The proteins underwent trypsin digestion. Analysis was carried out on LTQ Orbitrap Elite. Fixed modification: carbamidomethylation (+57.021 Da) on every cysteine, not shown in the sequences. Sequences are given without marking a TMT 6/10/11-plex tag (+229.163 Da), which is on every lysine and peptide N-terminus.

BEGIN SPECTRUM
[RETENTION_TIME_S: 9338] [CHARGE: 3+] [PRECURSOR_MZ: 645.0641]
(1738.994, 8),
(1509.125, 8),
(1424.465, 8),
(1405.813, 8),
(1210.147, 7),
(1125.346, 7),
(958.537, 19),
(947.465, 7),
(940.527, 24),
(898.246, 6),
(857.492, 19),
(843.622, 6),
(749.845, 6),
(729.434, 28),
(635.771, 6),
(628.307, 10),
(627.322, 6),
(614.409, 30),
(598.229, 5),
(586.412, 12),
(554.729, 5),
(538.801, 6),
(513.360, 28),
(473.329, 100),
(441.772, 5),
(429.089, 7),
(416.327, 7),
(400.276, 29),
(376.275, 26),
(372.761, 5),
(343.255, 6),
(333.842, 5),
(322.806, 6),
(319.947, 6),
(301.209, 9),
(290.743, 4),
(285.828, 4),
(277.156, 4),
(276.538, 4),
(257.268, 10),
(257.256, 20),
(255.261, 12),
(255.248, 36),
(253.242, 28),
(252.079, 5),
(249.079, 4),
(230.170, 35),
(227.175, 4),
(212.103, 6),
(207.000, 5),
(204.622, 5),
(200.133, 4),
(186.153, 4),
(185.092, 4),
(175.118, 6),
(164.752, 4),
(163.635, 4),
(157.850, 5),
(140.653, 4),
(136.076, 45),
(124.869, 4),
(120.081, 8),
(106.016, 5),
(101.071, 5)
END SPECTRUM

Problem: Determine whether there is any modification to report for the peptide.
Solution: None.

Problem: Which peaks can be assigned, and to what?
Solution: Imm-Q 101.07; Imm-Y 136.08; int(LL) 227.18; tag ion 230.17; int(YL) 277.16; b1 301.21; y1 376.28; b2 400.28; y2 473.33; b3 513.36; y3 586.41; b4 614.41; b5 729.43; b6 857.49; b7-H2O 940.53; b7 958.54

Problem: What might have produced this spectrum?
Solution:
1. AVLTDQTYLLLPK | almost certain

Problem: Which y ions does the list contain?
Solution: y1, y2 and y3.

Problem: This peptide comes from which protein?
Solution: Short chain dehydrogenase/reductase family 16C, member 5a (A0A3Q2DGL0), residues 253 to 265.

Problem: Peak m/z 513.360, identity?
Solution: m/z 513.360 is labelled b3, which refers to the first 3 residues (AVL), charge 1+.